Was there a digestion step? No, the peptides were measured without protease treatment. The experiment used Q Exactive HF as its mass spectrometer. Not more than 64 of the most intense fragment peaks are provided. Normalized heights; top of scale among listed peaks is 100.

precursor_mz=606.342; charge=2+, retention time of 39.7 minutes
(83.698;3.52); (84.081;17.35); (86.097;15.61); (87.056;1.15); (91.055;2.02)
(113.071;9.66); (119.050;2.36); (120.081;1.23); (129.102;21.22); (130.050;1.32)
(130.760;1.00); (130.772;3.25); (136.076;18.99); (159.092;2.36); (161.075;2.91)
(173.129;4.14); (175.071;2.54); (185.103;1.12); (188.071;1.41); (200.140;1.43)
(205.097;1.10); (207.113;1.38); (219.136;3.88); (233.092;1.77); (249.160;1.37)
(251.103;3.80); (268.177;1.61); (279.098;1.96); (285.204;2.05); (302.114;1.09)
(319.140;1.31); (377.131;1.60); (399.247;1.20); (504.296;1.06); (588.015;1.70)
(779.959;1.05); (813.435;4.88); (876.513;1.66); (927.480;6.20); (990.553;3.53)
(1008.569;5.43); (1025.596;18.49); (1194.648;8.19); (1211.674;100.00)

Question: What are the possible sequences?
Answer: {"KRNPRQINW": "very high, 98%"}

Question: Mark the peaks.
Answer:
- Imm-K-NH3, 84.081
- Imm-L/I, 86.097
- Imm-N, 87.056
- Imm-W, 159.092
- y1, 205.097
- b2-NH3, 268.177
- b2, 285.204
- y2-NH3, 302.114
- y2, 319.140
- b3, 399.247
- b8^2, 504.296
- y6, 813.435
- b7-NH3, 876.513
- y7, 927.480
- b8-NH3, 990.553
- prec, 1211.674

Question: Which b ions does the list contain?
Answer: b2, b3 and b8.

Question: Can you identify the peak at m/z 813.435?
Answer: m/z: 813.435 | Ion: y6 | Description: the last 6 residues (PRQINW), charge 1+

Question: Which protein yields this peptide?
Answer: Large ribosomal subunit protein eL24 (RPL24, P83731), residues 43 to 51.